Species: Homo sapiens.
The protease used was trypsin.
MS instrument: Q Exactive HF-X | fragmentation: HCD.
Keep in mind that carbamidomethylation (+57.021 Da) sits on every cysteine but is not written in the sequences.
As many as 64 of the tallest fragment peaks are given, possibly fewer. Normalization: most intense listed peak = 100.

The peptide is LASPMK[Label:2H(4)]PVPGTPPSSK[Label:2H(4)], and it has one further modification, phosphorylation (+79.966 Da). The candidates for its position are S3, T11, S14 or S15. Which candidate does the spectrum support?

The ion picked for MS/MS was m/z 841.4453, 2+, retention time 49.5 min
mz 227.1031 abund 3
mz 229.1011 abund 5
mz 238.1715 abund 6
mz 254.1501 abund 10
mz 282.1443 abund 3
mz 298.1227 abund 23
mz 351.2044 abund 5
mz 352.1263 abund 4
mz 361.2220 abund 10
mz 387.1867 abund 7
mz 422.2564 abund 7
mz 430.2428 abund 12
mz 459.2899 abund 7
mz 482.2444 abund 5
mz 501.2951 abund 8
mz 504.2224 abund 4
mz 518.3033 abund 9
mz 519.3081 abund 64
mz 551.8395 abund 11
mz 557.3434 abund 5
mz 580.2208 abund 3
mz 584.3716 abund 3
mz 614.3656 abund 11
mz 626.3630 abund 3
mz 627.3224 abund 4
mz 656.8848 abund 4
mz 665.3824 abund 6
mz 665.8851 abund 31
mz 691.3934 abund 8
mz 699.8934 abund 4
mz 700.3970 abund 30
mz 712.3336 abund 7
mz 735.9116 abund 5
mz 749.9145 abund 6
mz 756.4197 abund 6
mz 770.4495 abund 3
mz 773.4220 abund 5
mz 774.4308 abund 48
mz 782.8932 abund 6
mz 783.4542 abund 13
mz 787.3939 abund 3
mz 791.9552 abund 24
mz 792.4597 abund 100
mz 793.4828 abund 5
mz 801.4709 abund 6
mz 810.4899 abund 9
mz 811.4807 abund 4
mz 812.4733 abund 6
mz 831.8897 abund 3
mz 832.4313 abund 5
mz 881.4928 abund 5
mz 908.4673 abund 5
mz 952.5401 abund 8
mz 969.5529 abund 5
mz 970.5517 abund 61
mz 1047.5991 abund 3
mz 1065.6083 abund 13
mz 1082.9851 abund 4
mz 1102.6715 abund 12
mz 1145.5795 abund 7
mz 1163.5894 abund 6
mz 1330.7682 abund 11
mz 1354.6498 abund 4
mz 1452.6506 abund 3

Agreement with y13²⁺ at 665.8851, y8 at 774.4308 and y10 at 970.5517 is found for S3 but not for T11. With the modification on S3 there is a fit to y5 at 519.3081, y8 at 774.4308 and y10 at 970.5517; with it on S14 there is not. On the basis of y5 at 519.3081, y8 at 774.4308 and y10 at 970.5517, the site that fits is S3, not S15. The position is S3, as in LAS[Phospho]PMK[Label:2H(4)]PVPGTPPSSK[Label:2H(4)].

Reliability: firm, 99%
Peak labels: [(238.17, "y2"), (422.26, "y4"), (519.31, "y5"), (774.43, "y8"), (970.55, "y10"), (1102.67, "y11"), (551.84, "y11²⁺"), (1330.77, "y13"), (665.89, "y13²⁺"), (352.13, "b3"), (580.22, "b5"), (712.33, "b6"), (908.47, "b8"), (1163.59, "b11"), (501.30, "y5-H2O"), (756.42, "y8-H2O"), (952.54, "y10-H2O"), (656.88, "y13-H2O²⁺"), (700.40, "y14-H3PO4²⁺"), (735.91, "y15-H3PO4²⁺"), (254.15, "b3-H3PO4"), (351.20, "b4-H3PO4"), (482.24, "b5-H3PO4"), (614.37, "b6-H3PO4"), (810.49, "b8-H3PO4"), (1065.61, "b11-H3PO4"), (1145.58, "b11-H2O"), (792.46, "p-H3PO4²⁺"), (832.43, "p-H2O²⁺"), (229.10, "int(PM)"), (282.14, "int(PPS)"), (361.22, "int(PMK[Label:2H(4)])"), (557.34, "int(PMK[Label:2H(4)]PV)")]